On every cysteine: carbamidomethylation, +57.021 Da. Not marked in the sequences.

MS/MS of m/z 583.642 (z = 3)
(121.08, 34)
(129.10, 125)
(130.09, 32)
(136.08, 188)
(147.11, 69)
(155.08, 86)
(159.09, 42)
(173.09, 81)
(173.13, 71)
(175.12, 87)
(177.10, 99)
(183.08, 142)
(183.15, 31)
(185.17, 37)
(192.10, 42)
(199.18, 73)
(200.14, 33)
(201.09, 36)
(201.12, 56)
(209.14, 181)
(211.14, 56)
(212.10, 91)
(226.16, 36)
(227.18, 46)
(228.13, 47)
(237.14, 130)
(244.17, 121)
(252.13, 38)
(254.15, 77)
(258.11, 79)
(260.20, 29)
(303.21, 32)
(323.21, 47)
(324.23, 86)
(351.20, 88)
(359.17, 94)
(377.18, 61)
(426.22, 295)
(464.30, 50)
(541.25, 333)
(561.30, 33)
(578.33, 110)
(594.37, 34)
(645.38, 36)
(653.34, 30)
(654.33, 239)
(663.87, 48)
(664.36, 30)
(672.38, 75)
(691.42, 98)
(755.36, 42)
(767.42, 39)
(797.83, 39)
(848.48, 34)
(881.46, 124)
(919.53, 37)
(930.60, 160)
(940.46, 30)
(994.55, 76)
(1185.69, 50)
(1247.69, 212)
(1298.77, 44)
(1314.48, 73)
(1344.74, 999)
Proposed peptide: EAGFPPGVINIIN(deam)GHGR (confidence 0.99)
Modified residues: deamidation on N13
Molecular formula: C78H121N23O23
Bond coverage: 11 of 16
Protein match: aldehyde dehydrogenase (NAD(+)) (SMACR_06449, A0A8S8ZH80)
Residues: 256-272
Taxon: Sordaria macrospora
Precursor neutral mass: 1747.904 Da
Stretches of unproven order: E1-A2, P6-V8, G14-G16
Peak annotations:
ion	m/z
internal-PG	155.08
a2	173.09
y1	175.12
b2-H2O	183.08
internal-II-CO	199.18
internal-IN-CO	200.14
b2	201.09
internal-II	227.18
internal-IN	228.13
internal-PPG	252.13
internal-PGV	254.15
b3	258.11
internal-PPGV	351.20
y4	426.22
y5	541.25
internal-PPGVIN	578.33
internal-PGVINI	594.37
y6	654.33
y13-NH3++	664.36
y7	767.42
y8	881.46
y9	994.55
y12	1247.69
y13	1344.74

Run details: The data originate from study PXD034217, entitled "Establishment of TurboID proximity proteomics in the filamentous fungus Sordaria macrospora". In terms of species, the sample is from Sordaria macrospora. Sample details: material: mycelium; medium: Sordaria Westergaard's medium with 50 nM biotin and 40 mg/L arginine; time: 4 days growth; treatment: biotin boost 10 µM, 30 min; extract: biotin affinity purification (Strep-Tactin). Enzymatic digestion was performed using trypsin. Instrument = Q Exactive HF. Peaks come from MaxQuant's processed lists, in which most multiply charged fragments are given as 1+.